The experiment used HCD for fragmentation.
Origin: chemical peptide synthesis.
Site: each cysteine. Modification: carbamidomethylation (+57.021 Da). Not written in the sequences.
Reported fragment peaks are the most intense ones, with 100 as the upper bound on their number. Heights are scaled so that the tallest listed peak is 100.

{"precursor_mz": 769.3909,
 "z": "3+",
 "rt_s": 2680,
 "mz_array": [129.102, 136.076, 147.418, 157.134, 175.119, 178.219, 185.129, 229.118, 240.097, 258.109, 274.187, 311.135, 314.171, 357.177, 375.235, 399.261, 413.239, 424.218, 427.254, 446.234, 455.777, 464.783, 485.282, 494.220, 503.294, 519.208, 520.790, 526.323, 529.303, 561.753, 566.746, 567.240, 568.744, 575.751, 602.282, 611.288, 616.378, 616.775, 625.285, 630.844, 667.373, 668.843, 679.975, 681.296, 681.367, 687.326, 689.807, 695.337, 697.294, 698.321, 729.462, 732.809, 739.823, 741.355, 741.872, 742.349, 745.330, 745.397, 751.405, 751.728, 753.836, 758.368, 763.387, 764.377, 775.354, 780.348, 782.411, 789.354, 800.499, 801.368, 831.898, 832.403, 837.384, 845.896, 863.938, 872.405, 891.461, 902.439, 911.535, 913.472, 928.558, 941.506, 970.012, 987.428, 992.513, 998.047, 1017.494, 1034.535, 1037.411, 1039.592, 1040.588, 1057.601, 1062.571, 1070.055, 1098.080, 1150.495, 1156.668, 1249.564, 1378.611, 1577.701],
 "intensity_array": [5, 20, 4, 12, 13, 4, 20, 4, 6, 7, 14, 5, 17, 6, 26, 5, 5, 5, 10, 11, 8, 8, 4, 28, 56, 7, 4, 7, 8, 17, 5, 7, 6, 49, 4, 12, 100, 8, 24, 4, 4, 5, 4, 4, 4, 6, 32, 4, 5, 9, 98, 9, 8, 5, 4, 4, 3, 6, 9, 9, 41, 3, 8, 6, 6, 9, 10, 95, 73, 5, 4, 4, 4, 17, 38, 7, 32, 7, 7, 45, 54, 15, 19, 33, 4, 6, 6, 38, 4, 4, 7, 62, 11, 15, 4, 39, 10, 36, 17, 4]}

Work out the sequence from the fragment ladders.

Precursor neutral mass is 2305.151 Da (m/z 769.3909, charge state 3+).

y series, read from the C-terminus, beginning at water plus a proton (19.018):
y1 175.119: +156.101 = R
y2 274.187: +99.068 = V
y3 375.235: +101.048 = T
y4 503.294: +128.059 = Q
y5 616.378: +113.084 = L/I
y6 729.462: +113.084 = L/I
y7 800.499: +71.037 = A
y8 928.558: +128.059 = Q
y9 1057.601: +129.043 = E
y10 1156.668: +99.067 = V
The gap from the last y ion to the whole peptide (MH+) is 1149.49, which corresponds to unidentified residues

The b series is read from the N-terminus and starts from a proton (1.007):
b2 185.129: +184.122 = a gap that fits A + L/I (order open)
b? 687.326: +502.197 = unidentified residues
b? 801.368: +114.042 = N
b? 872.405: +71.037 = A
b? 987.428: +115.023 = D
b? 1150.495: +163.067 = Y
b? 1249.564: +99.069 = V
b? 1378.611: +129.047 = E
b? 1577.701: +199.090 = a gap that fits A + Q (order open)

Partial sequence: [184.122 Da][502.197 Da]NADYVEQALLQTVR. L is written for L/I.

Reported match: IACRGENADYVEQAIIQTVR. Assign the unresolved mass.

184.122 = IA (calculated 184.121)
502.197 = C(+57.02)RGE (calculated 502.196)
Calculated mass 2305.148 Da; observed 2305.151 Da.

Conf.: confident
Interpreted peaks: 136.076 imm. Y | 157.134 a2 | 175.119 y1 | 185.129 b2 | 229.118 internal VE | 240.097 internal EQ-H2O | 258.109 internal EQ | 274.187 y2 | 357.177 internal VEQ | 375.235 y3 | 455.777 y8-H2O²⁺ | 464.783 y8²⁺ | 485.282 y4-H2O | 494.220 b9²⁺ | 503.294 y4 | 520.790 y9-NH3²⁺ | 529.303 y9²⁺ | 566.746 b10-H2O²⁺ | 567.240 b10-NH3²⁺ | 575.751 b10²⁺ | 616.378 y5 | 616.775 b11-NH3²⁺ | 625.285 b11²⁺ | 681.296 b12-NH3²⁺ | 687.326 b6 | 689.807 b12²⁺ | 729.462 y6 | 753.836 b13²⁺ | 763.387 parent-H2O³⁺ | 780.348 b14-H2O²⁺ | 789.354 b14²⁺ | 800.499 y7 | 801.368 b7 | 837.384 b15-NH3²⁺ | 845.896 b15²⁺ | 872.405 b8 | 902.439 b16²⁺ | 911.535 y8-NH3 | 928.558 y8 | 987.428 b9 | 1039.592 y9-H2O | 1057.601 y9 | 1150.495 b10 | 1156.668 y10 | 1249.564 b11 | 1378.611 b12 | 1577.701 b14